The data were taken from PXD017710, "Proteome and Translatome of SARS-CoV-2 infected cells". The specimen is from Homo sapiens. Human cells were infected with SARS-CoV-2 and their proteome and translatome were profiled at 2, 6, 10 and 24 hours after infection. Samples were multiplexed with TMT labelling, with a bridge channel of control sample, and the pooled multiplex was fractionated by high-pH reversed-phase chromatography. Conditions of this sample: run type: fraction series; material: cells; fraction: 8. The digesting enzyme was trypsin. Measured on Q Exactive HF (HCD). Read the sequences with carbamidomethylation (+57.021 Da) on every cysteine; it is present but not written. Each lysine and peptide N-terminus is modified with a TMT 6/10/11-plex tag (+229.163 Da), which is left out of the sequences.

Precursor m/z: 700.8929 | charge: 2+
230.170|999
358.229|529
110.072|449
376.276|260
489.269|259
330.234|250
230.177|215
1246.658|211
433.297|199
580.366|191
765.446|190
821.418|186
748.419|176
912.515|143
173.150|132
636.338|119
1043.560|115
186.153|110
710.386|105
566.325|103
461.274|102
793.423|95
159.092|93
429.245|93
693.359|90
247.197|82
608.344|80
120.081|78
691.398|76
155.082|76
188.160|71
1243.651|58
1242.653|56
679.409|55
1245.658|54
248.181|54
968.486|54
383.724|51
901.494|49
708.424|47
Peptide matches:
1. QMFGQFGK 99%
Modified residues: only the fixed ones
Chemical formula: C59[13C]8H103N13[15N]2O15S
Monoisotopic mass: 1399.7688 Da
Mass error: +1.8 ppm
Explained intensity: 67%
Bond coverage: 7 of 7
Residues the ladder does not order: none
Fragment assignments:
- immonium F, 120.081
- tag ion, 230.170
- a1, 330.234
- b1, 358.229
- y1, 376.276
- y2, 433.297
- a2, 461.274
- b2, 489.269
- y3, 580.366
- a3, 608.344
- b3, 636.338
- y4-NH3, 691.398
- b4, 693.359
- y4, 708.424
- y5-NH3, 748.419
- y5, 765.446
- a5, 793.423
- b5, 821.418
- y6, 912.515
- b6, 968.486
- y7, 1043.560